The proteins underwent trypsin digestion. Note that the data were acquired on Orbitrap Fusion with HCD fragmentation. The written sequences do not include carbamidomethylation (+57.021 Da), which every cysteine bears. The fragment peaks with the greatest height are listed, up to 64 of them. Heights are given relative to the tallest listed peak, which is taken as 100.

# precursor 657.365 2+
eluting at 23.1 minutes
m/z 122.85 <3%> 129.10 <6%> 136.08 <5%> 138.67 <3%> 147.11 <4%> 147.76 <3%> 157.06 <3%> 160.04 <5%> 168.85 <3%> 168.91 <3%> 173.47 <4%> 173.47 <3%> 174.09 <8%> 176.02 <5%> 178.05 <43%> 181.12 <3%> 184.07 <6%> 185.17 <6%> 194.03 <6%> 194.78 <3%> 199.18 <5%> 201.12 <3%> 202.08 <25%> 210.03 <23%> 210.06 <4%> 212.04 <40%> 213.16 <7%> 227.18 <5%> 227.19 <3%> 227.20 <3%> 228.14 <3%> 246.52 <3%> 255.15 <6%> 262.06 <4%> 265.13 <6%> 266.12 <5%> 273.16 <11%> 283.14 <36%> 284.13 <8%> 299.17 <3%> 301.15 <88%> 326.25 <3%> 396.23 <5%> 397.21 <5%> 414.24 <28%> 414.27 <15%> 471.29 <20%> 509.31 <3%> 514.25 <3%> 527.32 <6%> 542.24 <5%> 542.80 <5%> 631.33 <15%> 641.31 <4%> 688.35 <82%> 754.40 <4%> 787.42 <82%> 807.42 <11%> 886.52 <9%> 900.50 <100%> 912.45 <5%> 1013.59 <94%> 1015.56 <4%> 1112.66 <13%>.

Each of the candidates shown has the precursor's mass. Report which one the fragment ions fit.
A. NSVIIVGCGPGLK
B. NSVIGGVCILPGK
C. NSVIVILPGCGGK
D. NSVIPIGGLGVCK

It is A, NSVIIVGCGPGLK. Ion types: b and y; matched: 13 for A, 8 for B, 8 for C and 7 for D.

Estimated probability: 0.99
Interpreted peaks:
- y_9, 900.50
- y_10, 1013.59
- b_3, 301.15
- y_7, 688.35
- y_8, 787.42
- b_3-H2O, 283.14
- b_4, 414.24
- b_2, 202.08
- y_5, 471.29
- y_6, 631.33
- y_4, 414.27
- y_11, 1112.66
- a_3, 273.16
- a_2, 174.09
- b_3-NH3, 284.13
- internal VI, 213.16
- internal VI-CO, 185.17
- y_1-H2O, 129.10
- b_5, 527.32
- b_2-H2O, 184.07
- b_4-H2O, 396.23
- b_4-NH3, 397.21
- internal II-CO, 199.18
- internal II, 227.18
- y_1, 147.11
- b_5-H2O, 509.31
- internal VII, 326.25